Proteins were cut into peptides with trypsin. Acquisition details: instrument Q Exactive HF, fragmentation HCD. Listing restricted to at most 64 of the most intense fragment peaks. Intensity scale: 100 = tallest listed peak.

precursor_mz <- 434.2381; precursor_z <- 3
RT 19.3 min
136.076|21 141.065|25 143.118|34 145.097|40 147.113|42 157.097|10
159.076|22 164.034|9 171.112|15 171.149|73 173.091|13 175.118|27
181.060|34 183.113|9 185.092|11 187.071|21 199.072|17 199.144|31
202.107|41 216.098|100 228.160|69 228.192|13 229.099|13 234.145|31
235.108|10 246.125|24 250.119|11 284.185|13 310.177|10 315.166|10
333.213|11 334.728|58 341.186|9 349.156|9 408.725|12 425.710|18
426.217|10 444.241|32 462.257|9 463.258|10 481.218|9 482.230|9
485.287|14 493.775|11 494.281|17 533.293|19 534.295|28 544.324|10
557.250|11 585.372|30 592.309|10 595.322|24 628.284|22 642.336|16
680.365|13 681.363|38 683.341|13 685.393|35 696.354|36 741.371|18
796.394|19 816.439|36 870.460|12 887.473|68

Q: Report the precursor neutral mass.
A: Result 1299.692 Da; calc: (m/z − 1.00728) × 3.

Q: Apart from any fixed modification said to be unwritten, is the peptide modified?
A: No, none.

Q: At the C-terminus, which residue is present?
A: The residue is lysine (K).

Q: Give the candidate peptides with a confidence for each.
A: SQVVAGTNHFIK [near certain, 99%]

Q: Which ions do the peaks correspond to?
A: 147.113 y1, 199.072 b2-NH3, 216.098 b2, 315.166 b3, 408.725 y7(2+), 444.241 y8(2+), 493.775 y9(2+), 544.324 y4, 816.439 y7, 887.473 y8
Another precursor seems to contribute: ADFAEVSK/2 at m/z 433.72, with 187.071 b2, 234.145 y2, 333.213 y3, 462.257 y4, 533.293 y5, 680.365 y6